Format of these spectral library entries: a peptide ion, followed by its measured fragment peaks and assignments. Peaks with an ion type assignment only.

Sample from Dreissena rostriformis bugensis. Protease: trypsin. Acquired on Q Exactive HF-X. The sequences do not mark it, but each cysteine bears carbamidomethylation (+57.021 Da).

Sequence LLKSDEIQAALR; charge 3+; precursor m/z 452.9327
101.071 / 20 imm(Q), 158.092 / 10 y1-NH3, 169.133 / 11 b3-H2O 2+, 175.119 / 63 y1, 199.181 / 23 a2, 271.174 / 13 y2-NH3, 288.201 / 12 y2, 332.108 / 11 int(SDE), 359.239 / 30 y3, 430.277 / 100 y4,
444.246 / 13 int(LKSD), 460.203 / 20 int(KSDE), 541.309 / 43 y5-NH3, 557.328 / 11 b5, 558.336 / 75 y5, 686.370 / 43 b6
Reliability: secure, 99%

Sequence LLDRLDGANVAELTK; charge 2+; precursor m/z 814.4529
129.102 / 97 y1-H2O, 130.086 / 38 y1-NH3, 147.113 / 100 y1, 248.161 / 79 y2, 361.244 / 43 y3, 484.759 / 26 b9 2+, 534.296 / 41 b10 2+, 726.411 / 51 b6, 805.945 / 27 precursor-NH3 2+, 968.513 / 68 b9,
1067.577 / 27 b10, 1138.606 / 32 b11, 1267.670 / 99 b12, 1380.750 / 30 b13
Reliability: secure, 99%

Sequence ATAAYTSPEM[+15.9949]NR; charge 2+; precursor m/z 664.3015
104.053 / 24 imm(M), 136.076 / 41 imm(Y), 155.081 / 40 b2-H2O, 173.092 / 29 b2, 175.119 / 22 y1, 226.119 / 98 b3-H2O, 244.130 / 46 b3, 297.156 / 38 b4-H2O, 315.166 / 36 b4, 598.294 / 43 y5-CH4SO,
662.291 / 68 y5, 685.325 / 41 y6-CH4SO, 749.323 / 77 y6, 786.374 / 80 y7-CH4SO, 850.368 / 100 y7, 949.433 / 59 y8-CH4SO, 1013.439 / 47 y8, 1020.478 / 22 y9-CH4SO, 1084.478 / 17 y9
Reliability: secure, 99%

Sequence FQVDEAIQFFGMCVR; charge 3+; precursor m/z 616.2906
101.071 / 16 imm(Q), 120.081 / 100 imm(F), 175.119 / 13 y1, 215.104 / 4 int(VD), 242.150 / 6 int(IQ), 245.077 / 6 int(DE), 259.108 / 5 b2-NH3, 274.187 / 5 y2, 276.134 / 24 b2, 316.114 / 16 int(DEA),
344.146 / 4 int(VDE), 375.204 / 5 b3, 415.183 / 7 int(VDEA), 417.191 / 5 y3-NH3, 429.198 / 4 int(DEAI), 434.217 / 12 y3, 490.232 / 6 b4, 565.259 / 10 y4, 619.270 / 4 b5, 622.280 / 66 y5,
690.308 / 22 b6, 769.347 / 48 y6, 803.395 / 6 b7, 916.414 / 43 y7, 931.443 / 4 b8, 1027.447 / 7 y8-NH3
Reliability: secure, 99%

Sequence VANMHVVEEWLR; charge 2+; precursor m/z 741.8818
110.072 / 61 imm(H), 175.119 / 96 y1, 285.157 / 52 b3, 525.262 / 33 a5, 553.253 / 36 b5, 732.364 / 28 y5, 831.436 / 92 y6, 930.505 / 100 y7, 1067.559 / 72 y8
Reliability: secure, 99%

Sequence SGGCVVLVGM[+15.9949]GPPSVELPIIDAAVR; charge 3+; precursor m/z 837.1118
175.119 / 13 y1, 183.149 / 10 int(LP-CO), 201.124 / 6 int(VE-CO), 211.143 / 8 int(LP), 229.118 / 6 int(VE), 300.155 / 11 int(IDA), 371.190 / 8 int(IDAA), 416.261 / 20 y4, 427.756 / 12 y8 2+, 461.177 / 14 b5,
531.287 / 8 y5, 560.250 / 10 b6, 644.369 / 13 y6, 655.322 / 6 b7-H2O, 673.340 / 13 b7, 738.926 / 15 y14 2+, 757.450 / 7 y7, 772.388 / 9 b8, 854.510 / 100 y8, 967.591 / 11 y9,
1096.647 / 22 y10, 1195.692 / 8 y11, 1379.772 / 10 y13
Reliability: secure, 99%